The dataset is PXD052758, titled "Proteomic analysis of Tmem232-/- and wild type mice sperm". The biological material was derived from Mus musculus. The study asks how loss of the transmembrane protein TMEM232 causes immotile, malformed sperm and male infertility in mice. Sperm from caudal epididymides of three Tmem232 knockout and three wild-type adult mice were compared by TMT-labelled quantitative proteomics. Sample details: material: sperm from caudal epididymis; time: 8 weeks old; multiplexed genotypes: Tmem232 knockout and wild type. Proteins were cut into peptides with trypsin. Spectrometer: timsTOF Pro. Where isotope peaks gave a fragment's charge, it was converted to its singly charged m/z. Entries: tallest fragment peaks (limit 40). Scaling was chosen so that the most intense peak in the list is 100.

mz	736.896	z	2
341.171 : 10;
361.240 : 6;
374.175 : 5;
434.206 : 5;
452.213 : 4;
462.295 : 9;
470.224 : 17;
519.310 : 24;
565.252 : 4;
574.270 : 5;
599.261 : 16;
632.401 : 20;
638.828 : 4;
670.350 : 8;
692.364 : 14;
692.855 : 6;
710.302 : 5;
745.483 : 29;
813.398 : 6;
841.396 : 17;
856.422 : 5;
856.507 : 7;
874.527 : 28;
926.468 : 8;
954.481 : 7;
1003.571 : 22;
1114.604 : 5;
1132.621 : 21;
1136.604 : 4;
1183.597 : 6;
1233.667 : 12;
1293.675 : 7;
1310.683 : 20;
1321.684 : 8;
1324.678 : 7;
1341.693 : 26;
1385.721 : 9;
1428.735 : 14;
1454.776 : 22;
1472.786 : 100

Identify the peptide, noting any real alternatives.
(pyro)-QKTEEELLGTTLK
Probability correct: 99%

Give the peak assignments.
361.24 = y(3)+; 462.30 = y(4)+; 519.31 = y(5)+; 632.40 = y(6)+; 745.48 = y(7)+; 874.53 = y(8)+; 1003.57 = y(9)+; 1132.62 = y(10)+; 1233.67 = y(11)+; 470.22 = b(4)+; 599.26 = b(5)+; 841.40 = b(7)+; 954.48 = b(8)+; 856.51 = y(8)-H2O+; 1114.60 = y(10)-H2O+; 452.21 = b(4)-H2O+; 710.30 = b(6)-H2O+; 813.40 = a(7)+; 1472.79 = p+

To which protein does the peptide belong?
Carboxylesterase 1E (Ces1e, Q64176), residues 288 to 300.